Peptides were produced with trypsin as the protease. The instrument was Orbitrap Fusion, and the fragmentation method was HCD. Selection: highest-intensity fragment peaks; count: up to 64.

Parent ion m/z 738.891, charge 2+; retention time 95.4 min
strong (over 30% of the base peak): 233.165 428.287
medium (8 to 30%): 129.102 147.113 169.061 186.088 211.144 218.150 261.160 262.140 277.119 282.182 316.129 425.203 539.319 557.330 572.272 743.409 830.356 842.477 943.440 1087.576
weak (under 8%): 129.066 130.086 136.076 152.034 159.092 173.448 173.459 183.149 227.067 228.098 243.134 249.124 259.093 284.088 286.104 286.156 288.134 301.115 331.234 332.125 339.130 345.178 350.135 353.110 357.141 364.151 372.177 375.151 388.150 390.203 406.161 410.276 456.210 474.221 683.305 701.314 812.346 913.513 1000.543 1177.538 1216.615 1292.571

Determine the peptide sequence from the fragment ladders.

From precursor m/z 738.891 and charge 2+, the neutral mass comes to 1475.767 Da.

Beginning at water plus a proton (19.018), read the y ions from the C-terminus:
y1 147.113: +128.095 = K
y2 218.150: +71.037 = A
y3 331.234: +113.084 = L/I
y4 428.287: +97.053 = P
y5 557.330: +129.043 = E
y6 743.409: +186.079 = W
y7 842.477: +99.068 = V
y8 913.513: +71.036 = A
y9 1000.543: +87.030 = S
y10 1087.576: +87.033 = S
y11 1216.615: +129.039 = E
Intact peptide (MH+) less the final y ion: 260.16 = a gap consistent with F + L/I

b ladder from the N-terminus, baseline proton = 1.007:
b2 261.160: +260.153 = a gap consistent with F + L/I
b3 390.203: +129.043 = E

Sequence with mass gaps: [gap 260.153]ESSAVWEPLAK. Mass does not tell L from I, so L stands for either.

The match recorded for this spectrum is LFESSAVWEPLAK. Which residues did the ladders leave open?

- LF: calculated 260.152, observed 260.153
The whole peptide comes to 1475.766 Da, against 1475.767 measured.

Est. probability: 0.99
Interpreted peaks: 147.11 is y1, 218.15 is y2, 331.23 is y3, 428.29 is y4, 557.33 is y5, 743.41 is y6, 842.48 is y7, 913.51 is y8, 1000.54 is y9, 1087.58 is y10, 1216.62 is y11, 261.16 is b2, 390.20 is b3, 129.10 is y1-H2O, 130.09 is y1-NH3, 410.28 is y4-H2O, 539.32 is y5-H2O, 233.17 is a2, 183.15 is int PL-CO, 211.14 is int PL, 249.12 is int FE-CO, 277.12 is int FE, 282.18 is int PLA, 286.16 is int VW, 288.13 is int WE-CO, 316.13 is int WE, 345.18 is int SSAV, 364.15 is int FES, 375.15 is int ESSA, 159.09 is imm. W
Probable co-eluting peptide: GQDSFIEEFYDK/2 at m/z 739.33, with 186.09 is b2, 262.14 is y2, 301.12 is b3, 425.20 is y3, 572.27 is y4, 701.31 is y5, 830.36 is y6, 943.44 is y7, 1177.54 is y9, 1292.57 is y10